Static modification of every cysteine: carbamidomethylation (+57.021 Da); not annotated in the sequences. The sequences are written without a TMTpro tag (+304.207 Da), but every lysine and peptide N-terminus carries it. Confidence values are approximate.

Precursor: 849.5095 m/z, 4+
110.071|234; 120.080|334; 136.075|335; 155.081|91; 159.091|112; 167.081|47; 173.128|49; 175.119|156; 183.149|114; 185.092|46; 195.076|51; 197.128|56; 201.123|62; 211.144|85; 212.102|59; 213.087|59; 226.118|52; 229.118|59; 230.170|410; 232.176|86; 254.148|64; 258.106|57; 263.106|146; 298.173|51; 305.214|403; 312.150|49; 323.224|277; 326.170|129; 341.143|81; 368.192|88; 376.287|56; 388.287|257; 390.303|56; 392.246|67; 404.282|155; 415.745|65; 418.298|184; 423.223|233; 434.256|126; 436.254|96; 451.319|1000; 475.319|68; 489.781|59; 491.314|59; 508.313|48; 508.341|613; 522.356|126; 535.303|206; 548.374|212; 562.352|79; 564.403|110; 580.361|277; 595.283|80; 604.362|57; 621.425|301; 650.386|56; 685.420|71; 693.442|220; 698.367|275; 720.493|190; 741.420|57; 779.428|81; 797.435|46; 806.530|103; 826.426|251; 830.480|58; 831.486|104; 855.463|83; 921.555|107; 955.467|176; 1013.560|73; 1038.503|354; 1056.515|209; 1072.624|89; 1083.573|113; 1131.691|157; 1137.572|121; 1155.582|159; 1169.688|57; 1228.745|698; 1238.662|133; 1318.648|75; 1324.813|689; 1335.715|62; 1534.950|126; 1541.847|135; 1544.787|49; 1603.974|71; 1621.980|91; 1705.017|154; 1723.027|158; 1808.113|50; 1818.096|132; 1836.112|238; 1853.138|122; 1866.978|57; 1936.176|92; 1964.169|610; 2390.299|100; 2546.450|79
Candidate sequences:
* MTLELKPLSTLQPGVNSGTVVLGK (almost certain, 99%)
Modifications: only the fixed ones | Chemical formula: C134[13C]21H267N31[15N]6O43S | Theoretical neutral mass: 3394.0091 Da | Mass error: -0.1 ppm | Bonds covered: 13 of 23 | From protein: Tetratricopeptide repeat protein 5 (Ttc5, Q99LG4) | Species: Mus musculus | Order not fixed by the main ion series: T2-L3, L5-K6, P7-L8, P13-V20
Marked peaks: 451.32 -> y_1+; 508.34 -> y_2+; 621.43 -> y_3+; 720.49 -> y_4+; 436.25 -> b_1+; 650.39 -> b_3+; 779.43 -> b_4+; 1324.81 -> b_6+; 1534.95 -> b_8+; 1621.98 -> b_9+; 1723.03 -> b_10+; 1836.11 -> b_11+; 1964.17 -> b_12+; 491.31 -> y_2-NH3+; 1603.97 -> b_9-H2O+; 1705.02 -> b_10-H2O+; 1818.10 -> b_11-H2O+; 1808.11 -> a_11+; 1936.18 -> a_12+; 254.15 -> int PGV; 368.19 -> int PGVN; 305.21 -> tag ion
Probably co-isolated: ETYQETVYPPLDILEK (3+, m/z 849.47): 535.30 -> b_2+; 580.36 -> y_2+; 693.44 -> y_3+; 698.37 -> b_3+; 806.53 -> y_4+; 826.43 -> b_4+; 921.56 -> y_5+; 955.47 -> b_5+; 1056.52 -> b_6+; 1131.69 -> y_7+; 1155.58 -> b_7+; 1228.75 -> y_8+; 1318.65 -> b_8+

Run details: Biological source: Mus musculus. Sample conditions: material: chondrocytes; extract: total protein (unenriched); fraction: 11. For digestion, trypsin was used. The mass spectrometer was Orbitrap Fusion Lumos.